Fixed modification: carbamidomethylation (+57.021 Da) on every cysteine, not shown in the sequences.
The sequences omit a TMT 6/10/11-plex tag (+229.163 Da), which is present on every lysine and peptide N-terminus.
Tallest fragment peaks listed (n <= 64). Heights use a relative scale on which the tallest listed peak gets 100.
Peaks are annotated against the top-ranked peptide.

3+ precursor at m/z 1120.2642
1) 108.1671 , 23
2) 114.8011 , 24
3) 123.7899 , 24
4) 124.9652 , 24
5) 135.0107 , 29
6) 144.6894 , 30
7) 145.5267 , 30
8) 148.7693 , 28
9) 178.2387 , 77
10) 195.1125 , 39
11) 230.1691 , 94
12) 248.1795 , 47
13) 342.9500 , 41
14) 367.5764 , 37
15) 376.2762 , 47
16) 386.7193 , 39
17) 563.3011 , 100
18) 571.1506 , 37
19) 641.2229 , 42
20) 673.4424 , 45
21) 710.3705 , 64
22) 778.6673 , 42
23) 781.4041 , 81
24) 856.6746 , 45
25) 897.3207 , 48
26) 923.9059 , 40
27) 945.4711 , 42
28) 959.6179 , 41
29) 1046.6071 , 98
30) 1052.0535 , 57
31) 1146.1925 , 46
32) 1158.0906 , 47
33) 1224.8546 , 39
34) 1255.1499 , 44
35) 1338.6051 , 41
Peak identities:
230.1691: whole tag
376.2762: y_1
563.3011: b_3
673.4424: y_4
710.3705: b_4
781.4041: b_5
1046.6071: y_7
Match: AFDFAPPEAVPEQKDPDPEFPTVK
Posterior probability: 0.90
Molecular formula: C148[13C]12H239N30[15N]3O45 | Mass error: -1.0 ppm | From protein: Phosphoglucomutase 2 (PGM2, A0ABI7YVM4) | Residues: 269-292 | Organism: Felis catus | Measured neutral mass: 3357.771 Da | Order taken from the database: A1-D3, P6-D17, P18-F20, P21-V23

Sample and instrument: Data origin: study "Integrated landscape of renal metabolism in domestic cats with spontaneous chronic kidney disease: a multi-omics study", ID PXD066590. Sample species: Felis catus. Recorded for this sample: material: kidney cortex. Digested with trypsin. Analysis was carried out on Orbitrap Fusion Lumos.